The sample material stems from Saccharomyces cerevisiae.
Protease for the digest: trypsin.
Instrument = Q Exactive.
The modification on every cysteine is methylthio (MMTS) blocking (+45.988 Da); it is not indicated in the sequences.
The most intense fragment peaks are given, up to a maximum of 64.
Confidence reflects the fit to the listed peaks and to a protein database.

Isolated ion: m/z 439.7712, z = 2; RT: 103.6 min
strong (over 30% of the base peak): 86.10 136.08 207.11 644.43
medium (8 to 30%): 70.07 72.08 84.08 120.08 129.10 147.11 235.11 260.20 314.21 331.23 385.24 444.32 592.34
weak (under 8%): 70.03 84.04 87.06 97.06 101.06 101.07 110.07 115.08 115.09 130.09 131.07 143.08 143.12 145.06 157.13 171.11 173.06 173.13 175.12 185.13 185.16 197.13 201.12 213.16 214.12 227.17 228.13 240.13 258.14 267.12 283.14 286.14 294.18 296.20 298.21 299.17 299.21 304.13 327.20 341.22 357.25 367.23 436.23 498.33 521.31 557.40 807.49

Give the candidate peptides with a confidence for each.
  AYSLLAIK (99%)

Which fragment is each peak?
imm. Y 136.08, a2 207.11, imm. L/I 86.10, y6 644.43, int. SLLA 385.24, y3-17 314.21, y1 147.11, y1-18 129.10, y2 260.20, b2 235.11, imm. K-17 84.08, y4 444.32, y3 331.23, int. SL 201.12, y1-17 130.09, y5 557.40, int. LA-28 157.13, int. LA 185.13, int. SL-28 173.13, int. LLA 298.21, int. LL 227.17, y7 807.49, b3-18 304.13

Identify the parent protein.
Protein farnesyltransferase/geranylgeranyltransferase type-1 subunit alpha (RAM2, P29703), residues 292 to 299.

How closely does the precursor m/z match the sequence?
The theoretical m/z is 439.7709, which gives an error of +0.6 ppm.